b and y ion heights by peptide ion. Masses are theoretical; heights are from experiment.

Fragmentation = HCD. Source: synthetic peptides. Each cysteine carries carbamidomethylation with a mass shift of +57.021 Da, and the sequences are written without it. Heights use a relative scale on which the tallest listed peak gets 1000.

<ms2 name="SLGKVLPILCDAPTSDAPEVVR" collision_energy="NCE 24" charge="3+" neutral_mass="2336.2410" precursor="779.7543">
<peaks>
<peak mz="175.119" intensity="73" label="y1"/>
<peak mz="201.123" intensity="83" label="b2"/>
<peak mz="258.145" intensity="11" label="b3"/>
<peak mz="274.187" intensity="86" label="y2"/>
<peak mz="300.179" intensity="40" label="y5++"/>
<peak mz="348.226" intensity="42" label="b7++"/>
<peak mz="373.256" intensity="23" label="y3"/>
<peak mz="386.240" intensity="24" label="b4"/>
<peak mz="404.768" intensity="21" label="b8++"/>
<peak mz="461.310" intensity="70" label="b9++"/>
<peak mz="485.308" intensity="45" label="b5"/>
<peak mz="535.777" intensity="1000" label="y10++"/>
<peak mz="541.326" intensity="41" label="b10++"/>
<peak mz="571.296" intensity="132" label="y11++"/>
<peak mz="598.392" intensity="424" label="b6"/>
<peak mz="598.839" intensity="157" label="b11++"/>
<peak mz="599.351" intensity="266" label="y5"/>
<peak mz="634.358" intensity="135" label="b12++"/>
<peak mz="670.388" intensity="131" label="y6"/>
<peak mz="708.825" intensity="47" label="y13++"/>
<peak mz="733.408" intensity="25" label="b14++"/>
<peak mz="765.367" intensity="34" label="y14++"/>
<peak mz="785.415" intensity="161" label="y7"/>
<peak mz="808.529" intensity="243" label="b8"/>
<peak mz="869.956" intensity="26" label="b17++"/>
<peak mz="870.435" intensity="130" label="y16++"/>
<peak mz="872.447" intensity="193" label="y8"/>
<peak mz="921.613" intensity="202" label="b9"/>
<peak mz="973.495" intensity="138" label="y9"/>
<peak mz="1032.538" intensity="25" label="b20++"/>
<peak mz="1070.548" intensity="750" label="y10"/>
<peak mz="1081.644" intensity="23" label="b10"/>
<peak mz="1141.585" intensity="70" label="y11"/>
<peak mz="1196.671" intensity="52" label="b11"/>
<peak mz="1256.612" intensity="59" label="y12"/>
<peak mz="1267.708" intensity="296" label="b12"/>
<peak mz="1416.642" intensity="28" label="y13"/>
</peaks>
</ms2>

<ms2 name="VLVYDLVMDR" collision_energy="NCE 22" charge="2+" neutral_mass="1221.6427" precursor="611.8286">
<peaks>
<peak mz="213.160" intensity="774" label="b2"/>
<peak mz="290.146" intensity="26" label="y2"/>
<peak mz="312.228" intensity="335" label="b3"/>
<peak mz="421.186" intensity="138" label="y3"/>
<peak mz="505.752" intensity="130" label="y8++"/>
<peak mz="520.255" intensity="122" label="y4"/>
<peak mz="590.318" intensity="47" label="b5"/>
<peak mz="633.339" intensity="135" label="y5"/>
<peak mz="703.403" intensity="32" label="b6"/>
<peak mz="748.366" intensity="316" label="y6"/>
<peak mz="911.429" intensity="1000" label="y7"/>
<peak mz="1010.498" intensity="969" label="y8"/>
<peak mz="1123.582" intensity="96" label="y9"/>
</peaks>
</ms2>

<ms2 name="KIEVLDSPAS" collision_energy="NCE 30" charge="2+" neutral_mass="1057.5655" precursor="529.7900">
<peaks>
<peak mz="106.050" intensity="237" label="y1"/>
<peak mz="177.087" intensity="24" label="y2"/>
<peak mz="242.186" intensity="33" label="b2"/>
<peak mz="274.140" intensity="589" label="y3"/>
<peak mz="292.194" intensity="11" label="b5++"/>
<peak mz="349.708" intensity="16" label="b6++"/>
<peak mz="361.172" intensity="145" label="y4"/>
<peak mz="371.229" intensity="81" label="b3"/>
<peak mz="393.224" intensity="86" label="b7++"/>
<peak mz="441.750" intensity="77" label="b8++"/>
<peak mz="470.297" intensity="165" label="b4"/>
<peak mz="476.199" intensity="21" label="y5"/>
<peak mz="477.269" intensity="27" label="b9++"/>
<peak mz="583.381" intensity="173" label="b5"/>
<peak mz="589.283" intensity="36" label="y6"/>
<peak mz="688.351" intensity="15" label="y7"/>
<peak mz="698.408" intensity="225" label="b6"/>
<peak mz="785.440" intensity="1000" label="b7"/>
<peak mz="817.394" intensity="4" label="y8"/>
<peak mz="882.493" intensity="10" label="b8"/>
<peak mz="953.530" intensity="217" label="b9"/>
</peaks>
</ms2>

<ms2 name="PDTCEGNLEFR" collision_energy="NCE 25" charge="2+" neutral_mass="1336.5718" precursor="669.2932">
<peaks>
<peak mz="175.119" intensity="116" label="y1"/>
<peak mz="213.087" intensity="645" label="b2"/>
<peak mz="314.135" intensity="374" label="b3"/>
<peak mz="322.187" intensity="490" label="y2"/>
<peak mz="451.230" intensity="278" label="y3"/>
<peak mz="474.165" intensity="173" label="b4"/>
<peak mz="512.729" intensity="77" label="y8++"/>
<peak mz="563.253" intensity="275" label="y9++"/>
<peak mz="564.314" intensity="202" label="y4"/>
<peak mz="603.208" intensity="270" label="b5"/>
<peak mz="620.767" intensity="29" label="y10++"/>
<peak mz="678.357" intensity="132" label="y5"/>
<peak mz="735.378" intensity="885" label="y6"/>
<peak mz="774.272" intensity="75" label="b7"/>
<peak mz="864.421" intensity="641" label="y7"/>
<peak mz="887.356" intensity="104" label="b8"/>
<peak mz="1016.399" intensity="136" label="b9"/>
<peak mz="1024.452" intensity="624" label="y8"/>
<peak mz="1125.499" intensity="1000" label="y9"/>
<peak mz="1163.467" intensity="43" label="b10"/>
<peak mz="1240.526" intensity="654" label="y10"/>
</peaks>
</ms2>

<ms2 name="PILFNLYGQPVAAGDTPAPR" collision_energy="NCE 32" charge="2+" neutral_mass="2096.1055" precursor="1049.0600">
<peaks>
<peak mz="175.119" intensity="54" label="y1"/>
<peak mz="211.144" intensity="434" label="b2"/>
<peak mz="272.172" intensity="65" label="y2"/>
<peak mz="324.228" intensity="337" label="b3"/>
<peak mz="440.262" intensity="145" label="y4"/>
<peak mz="471.297" intensity="95" label="b4"/>
<peak mz="541.309" intensity="539" label="y5"/>
<peak mz="585.340" intensity="187" label="b5"/>
<peak mz="698.424" intensity="142" label="b6"/>
<peak mz="713.358" intensity="95" label="y7"/>
<peak mz="784.395" intensity="117" label="y8"/>
<peak mz="855.432" intensity="132" label="y9"/>
<peak mz="1051.553" intensity="1000" label="y11"/>
<peak mz="1179.612" intensity="111" label="y12"/>
<peak mz="1236.633" intensity="625" label="y13"/>
<peak mz="1399.696" intensity="615" label="y14"/>
<peak mz="1512.781" intensity="136" label="y15"/>
<peak mz="1626.823" intensity="160" label="y16"/>
<peak mz="1773.892" intensity="105" label="y17"/>
</peaks>
</ms2>

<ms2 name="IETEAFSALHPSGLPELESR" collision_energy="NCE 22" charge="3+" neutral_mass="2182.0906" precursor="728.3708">
<peaks>
<peak mz="243.134" intensity="603" label="b2"/>
<peak mz="262.151" intensity="17" label="y2"/>
<peak mz="344.182" intensity="80" label="b3"/>
<peak mz="365.690" intensity="29" label="y6++"/>
<peak mz="473.224" intensity="41" label="b4"/>
<peak mz="542.785" intensity="68" label="y10++"/>
<peak mz="544.261" intensity="61" label="b5"/>
<peak mz="550.275" intensity="16" label="b10++"/>
<peak mz="611.315" intensity="60" label="y11++"/>
<peak mz="642.317" intensity="20" label="b12++"/>
<peak mz="667.857" intensity="20" label="y12++"/>
<peak mz="691.330" intensity="63" label="b6"/>
<peak mz="703.375" intensity="72" label="y13++"/>
<peak mz="727.370" intensity="24" label="b14++"/>
<peak mz="730.373" intensity="47" label="y6"/>
<peak mz="746.891" intensity="222" label="y14++"/>
<peak mz="820.426" intensity="272" label="y15++"/>
<peak mz="855.944" intensity="305" label="y16++"/>
<peak mz="900.479" intensity="21" label="y8"/>
<peak mz="920.465" intensity="192" label="y17++"/>
<peak mz="961.481" intensity="18" label="b18++"/>
<peak mz="962.483" intensity="36" label="b9"/>
<peak mz="970.989" intensity="1000" label="y18++"/>
<peak mz="1035.510" intensity="119" label="y19++"/>
<peak mz="1084.563" intensity="99" label="y10"/>
</peaks>
</ms2>

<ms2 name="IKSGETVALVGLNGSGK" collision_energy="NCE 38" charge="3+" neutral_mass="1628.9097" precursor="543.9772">
<peaks>
<peak mz="147.113" intensity="551" label="y1"/>
<peak mz="204.134" intensity="280" label="y2"/>
<peak mz="242.186" intensity="45" label="b2"/>
<peak mz="258.145" intensity="48" label="b5++"/>
<peak mz="291.166" intensity="205" label="y3"/>
<peak mz="348.188" intensity="306" label="y4"/>
<peak mz="462.231" intensity="396" label="y5"/>
<peak mz="575.315" intensity="190" label="y6"/>
<peak mz="616.330" intensity="177" label="b6"/>
<peak mz="632.336" intensity="1000" label="y7"/>
<peak mz="715.398" intensity="226" label="b7"/>
<peak mz="731.405" intensity="442" label="y8"/>
<peak mz="786.436" intensity="361" label="b8"/>
<peak mz="844.489" intensity="69" label="y9"/>
<peak mz="899.520" intensity="79" label="b9"/>
<peak mz="915.526" intensity="54" label="y10"/>
</peaks>
</ms2>

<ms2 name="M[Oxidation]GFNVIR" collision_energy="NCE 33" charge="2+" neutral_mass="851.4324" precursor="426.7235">
<peaks>
<peak mz="175.119" intensity="596" label="y1"/>
<peak mz="205.064" intensity="216" label="b2"/>
<peak mz="288.203" intensity="391" label="y2"/>
<peak mz="324.695" intensity="17" label="y5++"/>
<peak mz="352.133" intensity="122" label="b3"/>
<peak mz="387.271" intensity="342" label="y3"/>
<peak mz="466.175" intensity="26" label="b4"/>
<peak mz="501.314" intensity="1000" label="y4"/>
<peak mz="565.244" intensity="19" label="b5"/>
<peak mz="648.383" intensity="417" label="y5"/>
<peak mz="705.404" intensity="628" label="y6"/>
</peaks>
</ms2>